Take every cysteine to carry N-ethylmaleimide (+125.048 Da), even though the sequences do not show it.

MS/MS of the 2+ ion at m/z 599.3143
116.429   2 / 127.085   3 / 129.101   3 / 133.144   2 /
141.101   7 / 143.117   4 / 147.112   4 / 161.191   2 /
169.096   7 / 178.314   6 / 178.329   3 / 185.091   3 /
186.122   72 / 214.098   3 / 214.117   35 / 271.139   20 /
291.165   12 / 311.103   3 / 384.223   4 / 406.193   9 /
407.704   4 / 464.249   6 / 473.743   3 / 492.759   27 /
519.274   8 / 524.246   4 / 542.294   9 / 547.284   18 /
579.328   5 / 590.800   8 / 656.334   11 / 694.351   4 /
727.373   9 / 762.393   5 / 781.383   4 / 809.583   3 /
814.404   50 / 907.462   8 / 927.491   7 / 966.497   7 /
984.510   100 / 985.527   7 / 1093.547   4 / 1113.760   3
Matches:
1. NVGISAHIDSGK - secure, 99%
Modifications: none; Calculated monoisotopic mass: 1196.6149 Da; Error: -0.8 ppm; Matched intensity: 80%; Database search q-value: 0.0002; Measured neutral mass: 1196.614 Da; Order not fixed by the main ion series: N1-V2, S10-G11
Peak identities: y1-H2O 129.101; y1 147.112; a2 186.122; b2 214.117; b3 271.139; y3 291.165; b4 384.223; y4 406.193; y8(2+) 407.704; y9(2+) 464.249; y10(2+) 492.759; y5 519.274; b6 542.294; parent-NH3(2+) 590.800; y6 656.334; y7 727.373; y8 814.404; b9 907.462; y9 927.491; y10-H2O 966.497; y10 984.510

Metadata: Species in the dataset: Yarrowia lipolytica and Rhodotorula toruloides. Sample conditions: strain: IFO0880; material: cells; method: label-free data-dependent acquisition, Orbitrap Fusion Lumos. Protease for the digest: trypsin. Precursor fragmentation: HCD.